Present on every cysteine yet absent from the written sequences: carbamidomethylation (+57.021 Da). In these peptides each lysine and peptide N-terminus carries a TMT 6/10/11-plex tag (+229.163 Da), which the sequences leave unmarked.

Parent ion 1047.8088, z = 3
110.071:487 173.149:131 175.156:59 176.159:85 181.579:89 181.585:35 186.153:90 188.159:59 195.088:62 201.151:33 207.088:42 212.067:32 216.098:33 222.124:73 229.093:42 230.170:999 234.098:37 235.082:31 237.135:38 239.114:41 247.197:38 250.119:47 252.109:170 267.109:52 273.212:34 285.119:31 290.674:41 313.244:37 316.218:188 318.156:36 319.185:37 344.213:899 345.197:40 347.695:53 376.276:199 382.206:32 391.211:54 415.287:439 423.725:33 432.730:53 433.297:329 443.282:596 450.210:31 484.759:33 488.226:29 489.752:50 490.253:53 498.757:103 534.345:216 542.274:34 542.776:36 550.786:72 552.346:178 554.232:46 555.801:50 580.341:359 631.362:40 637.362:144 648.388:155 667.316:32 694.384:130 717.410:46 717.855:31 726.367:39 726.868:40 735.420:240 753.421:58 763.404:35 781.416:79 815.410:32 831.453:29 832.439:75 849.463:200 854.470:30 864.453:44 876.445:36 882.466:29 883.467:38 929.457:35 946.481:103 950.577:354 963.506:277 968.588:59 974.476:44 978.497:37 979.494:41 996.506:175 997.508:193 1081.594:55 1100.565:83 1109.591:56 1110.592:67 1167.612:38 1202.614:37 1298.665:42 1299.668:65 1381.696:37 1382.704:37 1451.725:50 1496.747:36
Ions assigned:
376.276 y1 +K
433.297 y2 +G
534.345 y3 +T
648.388 y4 +N
735.420 y5 +S
849.463 y6 +N
963.506 y7 +N
1100.565 y8 +H
550.786 y8^2+
1298.665 y10 +PT
344.213 b1 +N
443.282 b2 +V
580.341 b3 +H
290.674 b3^2+
637.362 b4 +G
319.185 b4^2+
694.384 b5 +G
347.695 b5^2+
781.416 b6 +S
391.211 b6^2+
882.466 b7 +T
996.506 b8 +N
498.757 b8^2+
1109.591 b9 +L
1381.696 b12 +GTN
631.362 y4-17
717.410 y5-18
831.453 y6-18
832.439 y6-17
946.481 y7-17
542.274 y8-17^2+
763.404 b6-18
382.206 b6-18^2+
864.453 b7-18
432.730 b7-18^2+
978.497 b8-18
489.752 b8-18^2+
316.218 a1
415.287 a2
552.346 a3
753.421 a6
854.470 a7
1081.594 a9
195.088 internal HG
216.098 internal TN
229.093 internal NN
237.135 internal VH
239.114 internal TH
252.109 internal HN
450.210 internal PTHN
110.071 imm H
230.170 tag ion
490.253 b8-18^2+ M+1
542.776 y8-17^2+ M+1
979.494 b8-18 M+1
997.508 b8 M+1
1110.592 b9 M+1
1299.668 y10 M+1
1382.704 b12 M+1
Interpretation: NVHGGSTNLGTNNS[Phospho]T[Phospho]PTHNNSNTGK (55%); alternatively NVHGGSTNLGT[Phospho]NNST[Phospho]PTHNNSNTGK (30%); alternatively NVHGGSTNLGT[Phospho]NNS[Phospho]TPTHNNSNTGK (10%)
These differ only in where the modification sits.
From protein: Bromodomain protein 2, putative (PF3D7_1212900, Q8I5S4)
Position in protein: 422-446
Species: Plasmodium falciparum

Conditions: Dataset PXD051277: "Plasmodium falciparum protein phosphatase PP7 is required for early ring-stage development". Source species: Plasmodium falciparum 3D7. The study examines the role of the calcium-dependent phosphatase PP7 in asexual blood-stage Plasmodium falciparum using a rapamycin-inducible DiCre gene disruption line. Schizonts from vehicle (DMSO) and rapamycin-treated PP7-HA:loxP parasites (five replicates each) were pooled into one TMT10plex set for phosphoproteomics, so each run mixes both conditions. Sample conditions: strain: 3D7 DiCre PP7-HA:loxP; material: schizonts (saponin-lysed parasite pellet); medium: RPMI 1640 with Albumax II in human erythrocytes; extract: SMOAC phosphopeptide enrichment, basic reversed-phase fractionation; tmt channels: vehicle (DMSO) vs rapamycin-induced PP7 disruption, 5 each; fraction: fraction 4. The proteins were cleaved with trypsin. Fragmentation: HCD; instrument: Orbitrap Eclipse.